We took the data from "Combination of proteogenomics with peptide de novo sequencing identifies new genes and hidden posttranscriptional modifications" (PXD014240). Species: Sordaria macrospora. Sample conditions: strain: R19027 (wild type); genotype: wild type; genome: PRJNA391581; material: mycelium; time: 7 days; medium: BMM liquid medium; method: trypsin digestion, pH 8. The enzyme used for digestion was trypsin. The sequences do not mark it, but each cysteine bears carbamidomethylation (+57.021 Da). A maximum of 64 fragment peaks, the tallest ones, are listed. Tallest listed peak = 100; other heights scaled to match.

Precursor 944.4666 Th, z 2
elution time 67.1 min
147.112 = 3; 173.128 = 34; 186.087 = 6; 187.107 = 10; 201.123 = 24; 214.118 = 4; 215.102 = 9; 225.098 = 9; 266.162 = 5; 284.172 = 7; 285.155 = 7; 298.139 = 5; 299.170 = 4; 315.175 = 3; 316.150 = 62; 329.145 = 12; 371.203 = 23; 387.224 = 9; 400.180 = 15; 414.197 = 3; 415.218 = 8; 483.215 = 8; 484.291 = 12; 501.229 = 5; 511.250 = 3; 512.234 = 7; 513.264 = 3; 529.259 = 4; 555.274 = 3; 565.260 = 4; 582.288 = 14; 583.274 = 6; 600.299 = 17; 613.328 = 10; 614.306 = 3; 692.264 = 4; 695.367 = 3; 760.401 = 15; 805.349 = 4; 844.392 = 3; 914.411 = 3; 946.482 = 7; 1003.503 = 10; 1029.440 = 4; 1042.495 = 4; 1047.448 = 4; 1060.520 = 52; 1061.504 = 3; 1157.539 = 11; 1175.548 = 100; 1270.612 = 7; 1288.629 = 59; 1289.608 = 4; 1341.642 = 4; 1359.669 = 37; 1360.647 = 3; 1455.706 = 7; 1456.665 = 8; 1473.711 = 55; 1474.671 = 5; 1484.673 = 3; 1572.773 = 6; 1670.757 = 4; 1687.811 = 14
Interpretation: TVDVNAIDGGWFEISHK
Assignment confidence: 0.99
Also possible: none found
Modifications: none; Formula: C85H126N22O27; Theoretical neutral mass: 1886.9163 Da; Precursor mass error: +1.3 ppm; Share of listed intensity explained: 89%; Bonds covered: 15 of 16; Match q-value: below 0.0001; Protein's organism: Sordaria macrospora; Neutral mass: 1886.919 Da
Peaks accounted for: y1 (147.112), a2 (173.128), NA internal (186.087), VD-CO internal (187.107), b2 (201.123), VN internal (214.118), VD internal (215.102), SH internal (225.098), y2-H2O (266.162), y2 (284.172), VNA internal (285.155), b3-H2O (298.139), NAI internal (299.170), b3 (316.150), DVN internal (329.145), y3 (371.203), a4 (387.224), DVNA internal (400.180), NAID internal (414.197), b4 (415.218), y4 (484.291), b5-H2O (511.250), b5-NH3 (512.234), b5 (529.259), b6-H2O (582.288), b6-NH3 (583.274), b6 (600.299), y5 (613.328), b7-H2O (695.367), y6 (760.401), y7 (946.482), y8 (1003.503), y9 (1060.520), y10-H2O (1157.539), y10 (1175.548), y11-H2O (1270.612), y11 (1288.629), y12-H2O (1341.642), y12 (1359.669), y13-H2O (1455.706), y13 (1473.711), y14 (1572.773), y15 (1687.811)